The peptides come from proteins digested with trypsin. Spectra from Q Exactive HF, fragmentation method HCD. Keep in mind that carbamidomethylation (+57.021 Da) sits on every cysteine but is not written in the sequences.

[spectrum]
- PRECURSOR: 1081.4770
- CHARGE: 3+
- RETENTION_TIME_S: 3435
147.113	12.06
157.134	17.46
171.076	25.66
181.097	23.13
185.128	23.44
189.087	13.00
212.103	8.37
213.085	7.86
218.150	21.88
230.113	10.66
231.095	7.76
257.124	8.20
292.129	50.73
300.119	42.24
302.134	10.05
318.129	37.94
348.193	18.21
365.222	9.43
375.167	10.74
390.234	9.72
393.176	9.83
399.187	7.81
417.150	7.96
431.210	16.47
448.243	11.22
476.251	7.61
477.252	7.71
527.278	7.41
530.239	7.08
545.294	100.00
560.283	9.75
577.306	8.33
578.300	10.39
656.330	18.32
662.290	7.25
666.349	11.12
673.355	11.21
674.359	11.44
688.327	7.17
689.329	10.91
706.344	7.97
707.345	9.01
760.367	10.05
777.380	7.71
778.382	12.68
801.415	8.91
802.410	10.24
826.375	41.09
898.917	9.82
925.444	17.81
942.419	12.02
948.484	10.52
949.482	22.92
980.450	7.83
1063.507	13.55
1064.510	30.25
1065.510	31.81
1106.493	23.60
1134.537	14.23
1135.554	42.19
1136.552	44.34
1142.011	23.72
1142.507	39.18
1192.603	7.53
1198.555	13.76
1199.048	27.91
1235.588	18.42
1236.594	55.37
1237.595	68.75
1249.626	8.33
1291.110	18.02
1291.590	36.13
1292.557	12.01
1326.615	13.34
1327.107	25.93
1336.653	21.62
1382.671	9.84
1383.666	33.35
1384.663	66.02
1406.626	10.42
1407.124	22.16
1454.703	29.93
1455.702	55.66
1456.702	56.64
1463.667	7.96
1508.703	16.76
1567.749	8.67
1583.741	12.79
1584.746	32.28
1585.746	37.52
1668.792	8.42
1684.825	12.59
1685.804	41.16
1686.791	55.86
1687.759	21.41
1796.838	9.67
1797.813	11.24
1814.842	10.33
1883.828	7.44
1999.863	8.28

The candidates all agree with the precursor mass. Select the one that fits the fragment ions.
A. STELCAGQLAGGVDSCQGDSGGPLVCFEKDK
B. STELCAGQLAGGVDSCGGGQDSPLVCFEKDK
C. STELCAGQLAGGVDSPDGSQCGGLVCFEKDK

A fits best. Matching b and y ions: 22 for A, 18 for B and 19 for C.

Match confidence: fairly confident
Labelled peaks: 300.119 (b3-H2O), 826.375 (y6), 1142.507 (y22^2 iso1), 318.129 (b3), 1199.048 (y23^2 iso1), 1327.107 (y26^2 iso1), 171.076 (b2-H2O), 1142.011 (y22^2), 1106.493 (y21^2), 1407.124 (y27^2 iso1), 1336.653 (y12), 1291.110 (y25^2), 925.444 (y7), 1508.703 (y14), 431.210 (b4), 1198.555 (y23^2), 1326.615 (y26^2), 189.087 (b2), 147.113 (y1), 942.419 (y17^2), 666.349 (y5), 1406.626 (y27^2), 302.134 (int. VDS), 898.917 (y16^2), 390.234 (y3), 212.103 (int. GGP), 1249.626 (y11), 257.124 (int. AGQ), 1192.603 (y10), 1883.828 (y17), 662.290 (b6)
Another precursor seems to contribute: ALYQTEAFTADFQQPTEAK (2+, m/z 1080.02): 185.128 (b2), 218.150 (y2), 348.193 (b3), 448.243 (y4), 476.251 (b4), 545.294 (y5), 673.355 (y6), 706.344 (b6), 777.380 (b7), 801.415 (y7), 948.484 (y8), 1063.507 (y9), 1134.537 (y10), 1235.588 (y11)